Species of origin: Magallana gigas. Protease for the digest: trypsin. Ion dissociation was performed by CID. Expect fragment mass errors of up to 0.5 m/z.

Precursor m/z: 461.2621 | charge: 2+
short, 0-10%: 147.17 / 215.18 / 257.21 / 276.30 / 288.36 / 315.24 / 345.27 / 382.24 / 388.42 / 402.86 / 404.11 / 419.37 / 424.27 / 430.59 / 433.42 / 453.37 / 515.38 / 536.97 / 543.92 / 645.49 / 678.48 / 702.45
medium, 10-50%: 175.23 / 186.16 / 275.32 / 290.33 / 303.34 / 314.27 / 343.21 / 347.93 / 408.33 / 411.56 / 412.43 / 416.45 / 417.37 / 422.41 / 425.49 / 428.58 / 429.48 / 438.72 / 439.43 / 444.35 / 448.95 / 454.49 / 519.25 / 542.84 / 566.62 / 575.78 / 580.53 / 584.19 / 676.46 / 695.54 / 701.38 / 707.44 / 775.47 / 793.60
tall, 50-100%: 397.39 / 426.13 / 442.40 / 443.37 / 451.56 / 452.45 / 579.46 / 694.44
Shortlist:
- AGVDYIRK (firm)
Modified residues: none; Molecular formula: C41H68N12O12; Calculated monoisotopic mass: 920.5080 Da; Intensity explained: 39%; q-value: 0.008; Neutral mass: 920.510 Da; Order not fixed by the main ion series: none
Ions assigned: {"y1+": 147.17, "y4++": 290.33, "y2+": 303.34, "b4+": 343.21, "y5++": 347.93, "b7++ or y6-H2O++": 388.42, "y6++": 397.39, "y3+": 416.45, "y3+ 13C": 417.37, "y7++": 426.13, "y4+": 579.46, "y4+ 13C": 580.53, "y5-H2O+": 676.46, "y5+": 694.44, "y5+ 13C": 695.54, "b7+": 775.47, "y6+": 793.60}